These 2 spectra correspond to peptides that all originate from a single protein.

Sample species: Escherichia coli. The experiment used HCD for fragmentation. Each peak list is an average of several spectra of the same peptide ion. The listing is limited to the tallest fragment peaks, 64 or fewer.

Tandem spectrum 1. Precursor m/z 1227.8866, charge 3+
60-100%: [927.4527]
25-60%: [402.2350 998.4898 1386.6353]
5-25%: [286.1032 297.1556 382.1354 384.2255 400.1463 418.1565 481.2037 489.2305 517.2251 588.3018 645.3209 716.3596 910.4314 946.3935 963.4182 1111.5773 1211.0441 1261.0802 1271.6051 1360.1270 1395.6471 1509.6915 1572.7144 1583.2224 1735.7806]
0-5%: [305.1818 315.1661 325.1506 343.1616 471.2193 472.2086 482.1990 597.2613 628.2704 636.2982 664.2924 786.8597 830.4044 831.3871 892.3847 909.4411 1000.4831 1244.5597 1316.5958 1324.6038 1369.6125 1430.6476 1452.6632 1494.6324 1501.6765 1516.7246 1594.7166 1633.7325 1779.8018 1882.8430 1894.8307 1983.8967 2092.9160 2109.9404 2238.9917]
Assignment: SSEGGVFNNAAQVWNHTFYWN[Deamidated]C[Carbamidomethyl]LAPNAGGEPTGK
Confidence: high
Peaks accounted for:
286.10 b3-H2O
305.18 y3
343.16 internal-EGGV
384.23 y4-H2O
400.15 b5-H2O
402.24 y4
418.16 b5
489.23 a6
517.23 b6
588.30 y6
636.30 a7
645.32 y7
664.29 b7
716.36 y8
786.86 y15²⁺
830.40 y9
892.38 b9
909.44 y10-H2O
910.43 y10-NH3
927.45 y10
946.39 b10-NH3
963.42 b10
998.49 y11
1111.58 y12
1211.04 y21²⁺
1244.56 b13-NH3
1271.61 y13
1324.60 y23²⁺
1360.13 y24²⁺
1369.61 y14-NH3
1386.64 y14
1395.65 y25²⁺
1430.65 b14-NH3
1452.66 y26²⁺
1509.69 y27²⁺
1572.71 y15
1583.22 y28²⁺
1735.78 y16
1882.84 y17
1983.90 y18
2092.92 b19-NH3
2109.94 b19

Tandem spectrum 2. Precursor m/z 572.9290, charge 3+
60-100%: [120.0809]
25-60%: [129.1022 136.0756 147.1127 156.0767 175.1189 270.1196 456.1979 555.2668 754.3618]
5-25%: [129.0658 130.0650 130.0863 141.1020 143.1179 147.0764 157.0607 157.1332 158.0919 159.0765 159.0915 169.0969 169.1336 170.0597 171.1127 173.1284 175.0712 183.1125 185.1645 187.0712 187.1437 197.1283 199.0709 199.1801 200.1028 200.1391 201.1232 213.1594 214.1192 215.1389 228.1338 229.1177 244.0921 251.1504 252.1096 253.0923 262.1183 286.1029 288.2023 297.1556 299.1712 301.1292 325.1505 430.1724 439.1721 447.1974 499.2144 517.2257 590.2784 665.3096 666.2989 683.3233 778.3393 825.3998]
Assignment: SSEGGVFNNAAQVWNH
Confidence: high
Peaks accounted for:
120.08 immonium F
147.08 a2
156.08 y1
157.06 b2-H2O
159.08 internal-EG-CO
159.09 immonium W
175.07 b2
187.07 internal-EG
200.10 internal-AQ
200.14 internal-QV-CO
214.12 internal-GGV
228.13 internal-QV
244.09 internal-EGG
252.11 y2-H2O
253.09 y2-NH3
262.12 internal-FN
270.12 y2
286.10 b3-H2O
299.17 internal-AQV
301.13 internal-WN
439.17 y3-NH3
447.20 internal-FNNA
456.20 y3
499.21 b6-H2O
517.23 b6
555.27 y4
666.30 y5-NH3
683.32 y5
754.36 y6
778.34 b8
825.40 y7

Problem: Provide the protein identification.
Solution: Superoxide dismutase [Fe] (sodB, P0AGD3).

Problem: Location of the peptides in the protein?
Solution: SSEGGVFNNAAQVWNH (59-74), SSEGGVFNNAAQVWNHTFYWNCLAPNAGGEPTGK (59-92).

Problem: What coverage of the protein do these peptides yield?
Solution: That is 34 of 193 residues, so 18%.